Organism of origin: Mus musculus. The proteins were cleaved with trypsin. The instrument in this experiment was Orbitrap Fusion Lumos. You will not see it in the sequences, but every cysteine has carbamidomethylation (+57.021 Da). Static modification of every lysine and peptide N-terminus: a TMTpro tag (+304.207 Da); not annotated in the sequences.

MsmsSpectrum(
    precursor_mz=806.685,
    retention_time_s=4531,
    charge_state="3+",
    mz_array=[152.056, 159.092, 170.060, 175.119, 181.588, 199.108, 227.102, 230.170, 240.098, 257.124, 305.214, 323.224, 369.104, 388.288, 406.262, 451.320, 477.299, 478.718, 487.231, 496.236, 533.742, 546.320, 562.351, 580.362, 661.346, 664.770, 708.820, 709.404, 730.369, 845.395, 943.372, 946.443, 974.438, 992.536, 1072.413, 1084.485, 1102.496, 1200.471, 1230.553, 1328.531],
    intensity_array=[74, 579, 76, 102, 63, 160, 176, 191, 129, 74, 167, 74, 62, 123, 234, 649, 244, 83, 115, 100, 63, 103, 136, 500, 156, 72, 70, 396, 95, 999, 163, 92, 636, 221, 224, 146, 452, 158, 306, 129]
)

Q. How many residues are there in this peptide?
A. It has 14 residues.

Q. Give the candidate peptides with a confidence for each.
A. TAS[+79.9663]DS[+79.9663]DEQQWPEEK, probability 99%

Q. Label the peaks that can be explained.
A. 451.320 y1 | 580.362 y2 | 709.404 y3 | 992.536 y5 | 406.262 b1 | 477.299 b2 | 562.351 y2-H2O | 546.320 b3-H3PO4 | 661.346 b4-H3PO4 | 943.372 b6-H3PO4 | 1072.413 b7-H3PO4 | 1200.471 b8-H3PO4 | 1328.531 b9-H3PO4 | 199.108 internal PE-CO | 227.102 internal PE | 257.124 internal QQ | 159.092 immonium W | 305.214 whole tag

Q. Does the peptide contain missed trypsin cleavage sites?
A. No missed cleavages.

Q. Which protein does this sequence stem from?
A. Sister chromatid cohesion protein PDS5 homolog B (Pds5b, Q4VA53), residues 1253 to 1266.

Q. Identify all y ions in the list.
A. y1, y2, y3 and y5.

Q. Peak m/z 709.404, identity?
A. The ion at m/z 709.404 is y3, corresponding to the last 3 residues (EEK), charge 1+.